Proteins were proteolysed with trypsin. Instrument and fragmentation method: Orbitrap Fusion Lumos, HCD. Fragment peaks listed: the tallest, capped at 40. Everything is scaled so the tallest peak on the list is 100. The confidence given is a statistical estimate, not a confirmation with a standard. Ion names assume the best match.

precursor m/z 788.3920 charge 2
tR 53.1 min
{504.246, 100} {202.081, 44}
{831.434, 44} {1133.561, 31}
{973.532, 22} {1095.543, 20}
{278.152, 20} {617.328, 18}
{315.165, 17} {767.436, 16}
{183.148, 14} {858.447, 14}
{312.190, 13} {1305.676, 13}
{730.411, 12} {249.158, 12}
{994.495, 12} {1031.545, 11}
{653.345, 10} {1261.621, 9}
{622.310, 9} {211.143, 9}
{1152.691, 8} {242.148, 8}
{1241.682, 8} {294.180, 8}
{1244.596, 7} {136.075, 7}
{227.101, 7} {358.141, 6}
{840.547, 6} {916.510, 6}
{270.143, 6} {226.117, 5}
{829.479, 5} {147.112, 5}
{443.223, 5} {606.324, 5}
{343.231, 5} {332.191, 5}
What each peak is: 147.112 = y1; 278.152 = y2; 504.246 = y4; 617.328 = y5; 730.411 = y6; 829.479 = y7; 916.510 = y8; 973.532 = y9; 1133.561 = y10; 1261.621 = y11; 202.081 = b2; 315.165 = b3; 443.223 = b4; 1244.596 = y11-NH3; 622.310 = y11-H2O++; 183.148 = internal-LP-CO; 211.143 = internal-LP; 227.101 = internal-PE; 242.148 = internal-IQ; 358.141 = internal-PEM
Possible sequences:
  SNIQC(+57.02)GSVLLPEMK	0.99
Elemental formula: C66H114N18O22S2
Observed mass: 1574.769 Da
Stretches of unproven order: S1-N2, P11-E12